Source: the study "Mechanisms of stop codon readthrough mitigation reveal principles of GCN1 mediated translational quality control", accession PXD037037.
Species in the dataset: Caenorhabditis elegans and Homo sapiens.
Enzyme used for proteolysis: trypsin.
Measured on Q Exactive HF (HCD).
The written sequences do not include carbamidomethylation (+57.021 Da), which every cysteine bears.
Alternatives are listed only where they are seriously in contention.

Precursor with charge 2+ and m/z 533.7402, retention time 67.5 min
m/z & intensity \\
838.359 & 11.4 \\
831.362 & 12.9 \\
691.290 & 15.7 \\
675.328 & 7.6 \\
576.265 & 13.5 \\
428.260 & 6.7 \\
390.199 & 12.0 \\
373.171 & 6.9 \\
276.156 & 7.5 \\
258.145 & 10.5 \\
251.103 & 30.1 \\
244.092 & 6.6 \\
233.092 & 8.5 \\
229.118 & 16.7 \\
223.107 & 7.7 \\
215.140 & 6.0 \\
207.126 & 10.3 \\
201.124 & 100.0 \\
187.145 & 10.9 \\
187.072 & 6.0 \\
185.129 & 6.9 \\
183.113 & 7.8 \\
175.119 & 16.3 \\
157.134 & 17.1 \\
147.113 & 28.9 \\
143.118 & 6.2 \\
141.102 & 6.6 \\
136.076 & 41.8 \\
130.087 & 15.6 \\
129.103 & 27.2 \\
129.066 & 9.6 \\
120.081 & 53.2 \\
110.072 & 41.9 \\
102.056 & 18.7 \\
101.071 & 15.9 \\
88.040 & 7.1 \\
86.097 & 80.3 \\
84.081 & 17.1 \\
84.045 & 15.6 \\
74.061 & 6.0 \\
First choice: DLFDADNEK
ID confidence: 0.99
Modified residues: none | Chemical formula: C45H67N11O19 | Calculated monoisotopic mass: 1065.4615 Da | Precursor mass error: +4.1 ppm | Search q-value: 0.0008 | Source protein: DnaJ homolog subfamily C member 2 (dnj-11, Q94216) | Residues: 73-81 | Species: Caenorhabditis elegans | Measured neutral mass: 1065.466 Da
Labelled peaks:
84.045,Imm-E-18
84.081,Imm-K-17
86.097,Imm-L/I
88.040,a1
102.056,Imm-E
120.081,Imm-F
129.103,y1-18
130.087,y1-17
147.113,y1
187.072,int. DA
201.124,a2
229.118,b2
244.092,int. NE
258.145,y2-18
276.156,y2
373.171,y3-17
390.199,y3
576.265,y5
691.290,y6
838.359,y7